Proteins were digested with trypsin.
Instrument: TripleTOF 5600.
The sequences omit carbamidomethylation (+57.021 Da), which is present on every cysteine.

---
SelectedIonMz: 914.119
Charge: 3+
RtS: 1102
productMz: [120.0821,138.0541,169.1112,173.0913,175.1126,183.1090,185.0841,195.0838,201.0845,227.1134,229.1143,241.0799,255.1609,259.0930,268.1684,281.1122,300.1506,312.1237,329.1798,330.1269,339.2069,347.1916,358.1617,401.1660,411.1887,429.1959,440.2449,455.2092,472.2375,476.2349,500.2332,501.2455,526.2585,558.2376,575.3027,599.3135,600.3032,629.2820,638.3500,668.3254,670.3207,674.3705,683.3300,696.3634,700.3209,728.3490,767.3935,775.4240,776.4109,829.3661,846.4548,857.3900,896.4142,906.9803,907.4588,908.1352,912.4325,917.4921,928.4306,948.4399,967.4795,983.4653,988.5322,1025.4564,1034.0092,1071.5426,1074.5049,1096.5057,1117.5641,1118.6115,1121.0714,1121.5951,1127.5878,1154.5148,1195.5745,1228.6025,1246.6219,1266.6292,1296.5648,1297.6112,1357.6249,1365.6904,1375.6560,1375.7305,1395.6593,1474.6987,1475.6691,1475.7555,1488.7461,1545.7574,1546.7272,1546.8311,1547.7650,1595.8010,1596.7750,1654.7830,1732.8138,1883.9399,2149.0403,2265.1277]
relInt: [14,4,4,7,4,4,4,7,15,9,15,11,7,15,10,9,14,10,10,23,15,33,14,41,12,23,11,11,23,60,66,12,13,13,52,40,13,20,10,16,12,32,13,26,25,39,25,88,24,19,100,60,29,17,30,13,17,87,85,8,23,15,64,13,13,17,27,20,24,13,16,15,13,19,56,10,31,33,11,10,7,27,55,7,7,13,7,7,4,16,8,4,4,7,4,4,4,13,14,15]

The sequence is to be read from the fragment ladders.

With a charge of 3+, the precursor at m/z 914.119 amounts to 2739.335 Da as a neutral molecule.

y series, reading in from the C-terminus, initial value water plus a proton (19.018):
y? 347.1916: +328.1738 = residues left unassigned
y? 476.2349: +129.0433 = E
y? 575.3027: +99.0678 = V
y? 674.3705: +99.0678 = V
y? 775.4240: +101.0535 = T
y? 846.4548: +71.0308 = A
y? 917.4921: +71.0373 = A
y? 988.5322: +71.0401 = A
y? 1117.5641: +129.0319 = E
y? 1246.6219: +129.0578 = E
y? 1375.6560: +129.0341 = E
y? 1545.7574: +170.1014 = perhaps A + V, or G + L/I (order unknown)
y? 1883.9399: +338.1825 = residues left unassigned
Gap from the last y ion to MH+: 856.40 = residues left unassigned

In the b series, reading runs from the N-terminus and begins at a proton (1.007):
b2 201.0845: +200.0772 = perhaps A + E (order unknown)
b3 330.1269: +129.0424 = E
b4 401.1660: +71.0391 = A
b5 500.2332: +99.0672 = V
b6 599.3135: +99.0803 = V
b7 728.3490: +129.0355 = E
b8 857.3900: +129.0410 = E
b9 928.4306: +71.0406 = A
b11 1096.5057: +168.0751 = perhaps A + P (order unknown)
b12 1195.5745: +99.0688 = V
b13 1266.6292: +71.0547 = A
b14 1365.6904: +99.0612 = V
b? 2265.1277: +899.4373 = residues left unassigned

Together the steps give {200.0772}EAVVEEA{168.0751}VAVEEEAAATVVE{328.1738}, with each open stretch written as its mass.

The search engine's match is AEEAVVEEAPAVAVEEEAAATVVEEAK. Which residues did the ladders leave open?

200.0772 = AE (calculated 200.080)
168.0751 = PA (calculated 168.090)
328.1738 = EAK (calculated 328.175)
The whole peptide comes to 2739.334 Da, against 2739.335 measured.

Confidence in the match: 0.99
Marked peaks:
- 173.0913: a2
- 201.0845: b2
- 241.0799: int EE-H2O
- 259.0930: int EE
- 312.1237: b3-H2O
- 329.1798: y3-H2O
- 330.1269: b3
- 347.1916: y3
- 358.1617: int VEE
- 401.1660: b4
- 429.1959: int EEAV
- 472.2375: a5
- 476.2349: y4
- 500.2332: b5
- 575.3027: y5
- 599.3135: b6
- 674.3705: y6
- 728.3490: b7
- 775.4240: y7
- 846.4548: y8
- 857.3900: b8
- 906.9803: y18++
- 917.4921: y9
- 928.4306: b9
- 988.5322: y10
- 1071.5426: y21++
- 1096.5057: b11
- 1117.5641: y11
- 1121.0714: y22++
- 1195.5745: b12
- 1228.6025: y12-H2O
- 1246.6219: y12
- 1266.6292: b13
- 1357.6249: y13-H2O
- 1365.6904: b14
- 1375.6560: y13
- 1474.6987: y14
- 1545.7574: y15
- 1883.9399: y19
- 2265.1277: b23